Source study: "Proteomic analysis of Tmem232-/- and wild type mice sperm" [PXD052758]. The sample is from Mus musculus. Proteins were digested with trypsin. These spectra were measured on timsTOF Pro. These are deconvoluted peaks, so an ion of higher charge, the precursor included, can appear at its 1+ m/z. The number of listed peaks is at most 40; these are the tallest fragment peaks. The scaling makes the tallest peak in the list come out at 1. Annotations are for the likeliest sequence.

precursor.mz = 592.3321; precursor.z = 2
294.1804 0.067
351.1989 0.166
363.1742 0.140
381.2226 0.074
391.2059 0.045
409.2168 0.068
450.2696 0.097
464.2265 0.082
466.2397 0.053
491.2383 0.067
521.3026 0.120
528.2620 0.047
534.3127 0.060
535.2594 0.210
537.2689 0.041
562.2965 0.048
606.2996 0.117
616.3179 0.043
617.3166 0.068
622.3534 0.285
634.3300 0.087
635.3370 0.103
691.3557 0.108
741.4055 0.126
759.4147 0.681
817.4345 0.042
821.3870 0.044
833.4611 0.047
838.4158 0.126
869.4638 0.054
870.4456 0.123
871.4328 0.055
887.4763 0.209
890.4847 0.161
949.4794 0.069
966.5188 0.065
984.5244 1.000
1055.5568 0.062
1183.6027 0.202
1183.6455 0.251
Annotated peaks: 294.1804: y2, 351.1989: y3, 450.2696: y4, 521.3026: y5, 622.3534: y6, 759.4147: y7, 887.4763: y8, 984.5244: y9, 1055.5568: y10, 833.4611: b8, 890.4847: b9, 741.4055: y7-18, 869.4638: y8-18, 870.4456: y8-17, 966.5188: y9-18, 363.1742: int(PQH), 409.2168: int(HTAV), 464.2265: int(PQHT), 535.2594: int(PQHTA), 634.3300: int(PQHTAV)
Assignment: KAPQHTAVGFK - confident
Formula: C54H86N16O14
Matched intensity: 70%
Cleavages seen: 9 of 10
From protein: 26S proteasome non-ATPase regulatory subunit 3 (Psmd3, P14685)
Location: 311-321
Neutral mass: 1182.650 Da